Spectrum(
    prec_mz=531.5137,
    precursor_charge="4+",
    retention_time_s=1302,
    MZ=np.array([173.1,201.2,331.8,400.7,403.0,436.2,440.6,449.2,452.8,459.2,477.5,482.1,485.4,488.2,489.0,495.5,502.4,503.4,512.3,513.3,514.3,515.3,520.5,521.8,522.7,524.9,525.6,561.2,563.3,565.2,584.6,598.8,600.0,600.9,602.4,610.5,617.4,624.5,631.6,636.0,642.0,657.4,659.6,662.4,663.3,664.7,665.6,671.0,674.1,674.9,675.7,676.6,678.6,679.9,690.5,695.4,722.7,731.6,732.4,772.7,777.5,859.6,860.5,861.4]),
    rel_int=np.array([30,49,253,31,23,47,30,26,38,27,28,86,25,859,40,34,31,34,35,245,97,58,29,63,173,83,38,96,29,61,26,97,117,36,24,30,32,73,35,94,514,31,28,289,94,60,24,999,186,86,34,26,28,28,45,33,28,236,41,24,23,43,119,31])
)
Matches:
- LSELHC[+57.0215]EKLHVDPENFR - 99%
Elemental formula: C92H143N27O29S
Calculated mass: 2122.0266 Da
Backbone bonds with an ion: 8 of 16
Observed mass: 2122.026 Da
Order taken from the database: H5-V11, N15-R17
Ions assigned: a(2) at 173.1, b(2) at 201.2, y(5)^2 at 331.8, y(3) at 436.2, b(12)^3 at 488.2, y(13)^3 at 561.2, y(4) at 565.2, y(14)^3 at 598.8, y(15)^3 at 642.0, y(5) at 662.4, y(5) M+1 at 663.3, y(16)^3 at 671.0, b(11)^2 at 674.1, b(12)^2 at 731.6, y(6) at 777.5

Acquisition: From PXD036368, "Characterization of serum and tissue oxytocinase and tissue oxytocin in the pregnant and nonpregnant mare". Origin (species): Equus caballus. The protease used was trypsin. Tandem mass spectra were obtained on Orbitrap Fusion. Fragment m/z values are accurate only to about 0.5.